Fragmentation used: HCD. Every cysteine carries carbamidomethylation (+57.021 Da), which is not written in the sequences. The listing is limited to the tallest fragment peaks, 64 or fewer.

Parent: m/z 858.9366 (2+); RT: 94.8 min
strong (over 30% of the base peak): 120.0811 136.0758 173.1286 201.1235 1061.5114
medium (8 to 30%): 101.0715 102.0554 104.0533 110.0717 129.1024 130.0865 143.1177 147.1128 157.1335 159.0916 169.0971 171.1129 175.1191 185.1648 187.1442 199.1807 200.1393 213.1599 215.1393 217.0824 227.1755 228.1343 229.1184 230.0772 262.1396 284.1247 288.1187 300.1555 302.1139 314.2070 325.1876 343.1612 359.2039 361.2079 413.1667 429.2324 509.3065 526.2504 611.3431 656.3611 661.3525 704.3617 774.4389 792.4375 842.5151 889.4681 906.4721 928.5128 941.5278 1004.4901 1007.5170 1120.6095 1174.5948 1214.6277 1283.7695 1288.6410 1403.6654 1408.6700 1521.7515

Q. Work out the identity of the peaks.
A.
147.1128,y1
262.1396,y2
361.2079,y3
661.3525,y6
774.4389,y7
889.4681,y8
1004.4901,y9
1061.5114,y10
1174.5948,y11
1288.6410,y12
1403.6654,y13
201.1235,b2
314.2070,b3
429.2324,b4
656.3611,b6
129.1024,y1-H2O
130.0865,y1-NH3
526.2504,b5-NH3
173.1286,a2
143.1177,internal LG-CO
171.1129,internal LG
199.1807,internal LL-CO
200.1393,internal NL-CO
227.1755,internal LL
228.1343,internal NL
229.1184,internal LD
230.0772,internal DN
343.1612,internal LDN

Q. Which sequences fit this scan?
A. SLLDNLGN(+0.98)DLSNVVDK - near certain

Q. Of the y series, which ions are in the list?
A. y1, y2, y3, y6, y7, y8, y9, y10, y11, y12 and y13.